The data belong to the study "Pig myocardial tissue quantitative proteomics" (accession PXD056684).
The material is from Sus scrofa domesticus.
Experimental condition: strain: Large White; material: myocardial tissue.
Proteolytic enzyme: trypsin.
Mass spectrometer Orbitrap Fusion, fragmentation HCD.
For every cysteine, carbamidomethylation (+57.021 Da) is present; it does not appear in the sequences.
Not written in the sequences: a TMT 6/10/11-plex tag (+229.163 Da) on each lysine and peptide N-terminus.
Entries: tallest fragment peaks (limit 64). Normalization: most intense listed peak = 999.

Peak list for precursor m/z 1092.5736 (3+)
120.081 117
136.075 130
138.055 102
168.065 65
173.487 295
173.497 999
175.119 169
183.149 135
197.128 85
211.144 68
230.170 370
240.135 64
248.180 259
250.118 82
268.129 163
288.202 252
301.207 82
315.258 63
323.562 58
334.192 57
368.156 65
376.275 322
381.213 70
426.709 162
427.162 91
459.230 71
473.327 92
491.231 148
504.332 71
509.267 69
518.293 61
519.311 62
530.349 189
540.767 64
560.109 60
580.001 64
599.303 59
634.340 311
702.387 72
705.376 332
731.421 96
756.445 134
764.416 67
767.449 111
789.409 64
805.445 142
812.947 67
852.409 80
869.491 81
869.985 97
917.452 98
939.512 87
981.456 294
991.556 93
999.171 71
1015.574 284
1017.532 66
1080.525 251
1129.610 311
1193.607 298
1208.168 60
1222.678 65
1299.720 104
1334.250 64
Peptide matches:
  AFADAM[+15.9949]EVIPSTLAENAGLNPISTVTELR: 0.99
PTMs: oxidation on M6 | Chemical formula: C140[13C]4H236N35[15N]O48S | Monoisotopic mass: 3274.6958 Da | Intensity explained: 40% | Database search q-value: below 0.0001 | Protein match: T-complex protein 1 subunit delta (CCT4, A0A8D0KG77) | Protein's organism: Sus scrofa
Assignments: 230.170 is tag ion | 705.376 is b(5) | 634.340 is b(4) | 1129.610 is y(10) | 1193.607 is b(9) | 981.456 is b(7) | 1015.574 is y(9) | 288.202 is y(2) | 1080.525 is b(8) | 175.119 is y(1) | 805.445 is y(7) | 120.081 is immonium F | 1299.720 is y(12) | 917.452 is b(7)-64 | 301.207 is b(1) | 852.409 is b(6) | 519.311 is b(3) | 518.293 is y(4) | 599.303 is int(PSTLAE)